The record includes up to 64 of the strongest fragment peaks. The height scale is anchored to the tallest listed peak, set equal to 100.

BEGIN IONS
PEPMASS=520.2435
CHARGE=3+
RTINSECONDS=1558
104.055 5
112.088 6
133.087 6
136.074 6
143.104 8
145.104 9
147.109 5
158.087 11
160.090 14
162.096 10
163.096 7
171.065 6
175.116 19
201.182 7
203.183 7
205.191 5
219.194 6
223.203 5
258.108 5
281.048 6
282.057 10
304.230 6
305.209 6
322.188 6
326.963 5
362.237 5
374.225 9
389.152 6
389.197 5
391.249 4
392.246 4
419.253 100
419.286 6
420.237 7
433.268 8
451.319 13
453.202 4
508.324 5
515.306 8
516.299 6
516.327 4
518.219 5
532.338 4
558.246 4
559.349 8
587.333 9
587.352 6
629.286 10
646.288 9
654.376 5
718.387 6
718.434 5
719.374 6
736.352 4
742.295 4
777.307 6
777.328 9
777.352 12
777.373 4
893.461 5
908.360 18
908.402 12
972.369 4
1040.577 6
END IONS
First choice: (itraq8)-NPAMMQEM(ox)MR
Est. probability: 50%
Competing matches: (itraq8)-NPAMMQEMM(ox)R (prob. 35%); (itraq8)-NPAMM(ox)QEMMR (prob. 10%)
Labelled peaks under the best match: 104.055 imm(M) | 112.088 imm(R-NH3) | 175.116 y1 | 305.209 cleaved tag | 389.197 y3-CH4SO | 419.253 b1 | 453.202 y3 | 516.299 b2 | 559.349 a3 | 587.352 b3 | 718.387 b4 | 972.369 y7

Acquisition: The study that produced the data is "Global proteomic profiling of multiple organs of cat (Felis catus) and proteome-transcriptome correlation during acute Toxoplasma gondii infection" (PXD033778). Sampled organism(s): Felis catus. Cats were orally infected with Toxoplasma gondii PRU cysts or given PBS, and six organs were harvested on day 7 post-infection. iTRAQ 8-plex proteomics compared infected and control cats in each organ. Proteolysis was carried out with trypsin. The experiment used TripleTOF 5600 as its mass spectrometer.